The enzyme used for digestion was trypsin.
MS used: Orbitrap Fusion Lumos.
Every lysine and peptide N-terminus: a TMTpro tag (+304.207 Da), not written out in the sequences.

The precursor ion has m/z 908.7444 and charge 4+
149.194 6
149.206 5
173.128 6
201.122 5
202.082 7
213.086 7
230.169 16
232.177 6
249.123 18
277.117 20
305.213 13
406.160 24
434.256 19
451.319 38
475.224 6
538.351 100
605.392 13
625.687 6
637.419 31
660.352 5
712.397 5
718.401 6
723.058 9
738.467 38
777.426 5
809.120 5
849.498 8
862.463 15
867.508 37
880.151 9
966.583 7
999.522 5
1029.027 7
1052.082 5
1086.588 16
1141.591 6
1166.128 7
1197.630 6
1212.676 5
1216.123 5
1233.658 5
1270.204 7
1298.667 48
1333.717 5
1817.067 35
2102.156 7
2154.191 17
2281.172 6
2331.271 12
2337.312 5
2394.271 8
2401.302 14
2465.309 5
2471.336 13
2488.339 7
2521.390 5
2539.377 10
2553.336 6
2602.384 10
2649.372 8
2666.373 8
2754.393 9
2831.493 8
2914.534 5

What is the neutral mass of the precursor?
It is 3630.948 Da, since (m/z − 1.00728) × 4 gives that value.

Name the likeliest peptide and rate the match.
EKSEM[Oxidation]KM[Oxidation]EIDDLASNVETVSK, probability 99%

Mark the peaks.
305.21: whole tag
434.26: b1+
451.32: y1+
538.35: y2+
637.42: y3+
738.47: y4+
849.50: y5-H2O+
867.51: y5+
966.58: y6+
1197.63: b12++
2102.16: b10-CH4SO+
2281.17: b11+
2394.27: b12+
2401.30: b13-CH4SO+
2465.31: b13+
2488.34: b14-CH4SO+
2602.38: b15-CH4SO+
2649.37: b15-NH3+
2666.37: b15+

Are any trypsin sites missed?
Yes, 2: after K2 and K6.

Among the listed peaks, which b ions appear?
b1, b11, b12, b13 and b15.

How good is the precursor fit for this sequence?
We calculate m/z 908.7442, so the error is +0.2 ppm.